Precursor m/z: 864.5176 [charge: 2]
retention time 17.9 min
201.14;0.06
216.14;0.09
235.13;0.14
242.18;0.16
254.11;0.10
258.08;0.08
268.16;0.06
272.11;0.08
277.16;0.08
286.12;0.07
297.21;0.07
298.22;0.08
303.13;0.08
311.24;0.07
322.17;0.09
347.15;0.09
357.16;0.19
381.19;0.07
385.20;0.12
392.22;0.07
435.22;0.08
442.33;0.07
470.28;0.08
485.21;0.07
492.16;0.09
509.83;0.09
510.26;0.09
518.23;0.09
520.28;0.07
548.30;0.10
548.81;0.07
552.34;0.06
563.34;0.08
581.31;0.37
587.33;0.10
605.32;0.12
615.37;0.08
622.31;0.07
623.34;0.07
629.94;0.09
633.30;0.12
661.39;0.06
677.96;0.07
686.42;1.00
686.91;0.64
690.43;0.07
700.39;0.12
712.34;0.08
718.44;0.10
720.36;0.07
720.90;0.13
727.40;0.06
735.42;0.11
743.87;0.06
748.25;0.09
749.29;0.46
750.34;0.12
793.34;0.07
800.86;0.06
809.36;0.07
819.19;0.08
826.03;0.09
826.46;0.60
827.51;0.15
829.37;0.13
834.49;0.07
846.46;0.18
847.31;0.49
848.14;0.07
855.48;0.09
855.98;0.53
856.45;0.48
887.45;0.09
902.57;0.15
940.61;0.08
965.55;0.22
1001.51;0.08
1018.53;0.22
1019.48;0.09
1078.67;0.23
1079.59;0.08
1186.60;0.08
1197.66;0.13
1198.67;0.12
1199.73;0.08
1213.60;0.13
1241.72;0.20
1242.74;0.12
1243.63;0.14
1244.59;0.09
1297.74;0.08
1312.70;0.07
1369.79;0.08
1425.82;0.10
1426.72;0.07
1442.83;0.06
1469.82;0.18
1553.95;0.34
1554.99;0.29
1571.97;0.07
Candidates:
- LKDLYIRPNIAQKR, probability 99%
Modified residues: none | Monoisotopic mass: 1727.0206 Da | Mass error: +0.0 ppm | Share of listed intensity explained: 45% | Bonds covered: 8 of 13 | From protein: FACT complex subunit SPT16 (SUPT16H, Q9Y5B9) | Protein positions: 662-675 | Organism: Homo sapiens | Observed mass: 1727.021 Da
Explained peaks: {"y2": 303.13, "y7": 826.46, "y10(2+)": 629.94, "y11(2+)": 686.42, "y12(2+)": 743.87, "b2": 242.18, "b3": 357.16, "b4": 470.28, "b5": 633.30, "b7": 902.57, "b11": 1297.74, "b12": 1425.82, "b13": 1553.95, "y2-NH3": 286.12, "y4-NH3": 485.21, "y6-NH3": 712.34, "y7-NH3": 809.36, "y8-NH3": 965.55, "y9-NH3": 1078.67, "y10-NH3": 1241.72, "y12-NH3": 1469.82, "a4": 442.33, "a5": 605.32, "a6": 718.44, "y9(2+) or b9-H2O(2+)": 548.30, "precursor-H2O(2+)": 855.98, "precursor-NH3(2+)": 856.45, "y7+i": 827.51, "y9-NH3+i": 1079.59, "y10-NH3+i": 1242.74, "b12+i": 1426.72, "b13+i": 1554.99}

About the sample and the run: The specimen is from Homo sapiens. Proximity labeling with split TurboID in HEK293A cells co-transfected with NTD-RRP1B and CTD-PP1g, labeled with biotin for 4 h, to identify proteins near the RRP1B–PP1γ complex. Biotinylated proteins were affinity-purified and either digested on-bead or separated by SDS-PAGE. Recorded for this sample: strain: HEK293A; material: cells; genotype: co-transfected NTD-RRP1B and CTD-PP1g split TurboID; treatment: biotin labeling; time: 4 h biotin labeling; extract: streptavidin affinity purification, on-bead digestion. enzyme=trypsin. MS2 spectra: HCD, acquired on LTQ Orbitrap. MS2 resolution: low (0.5 m/z tolerance).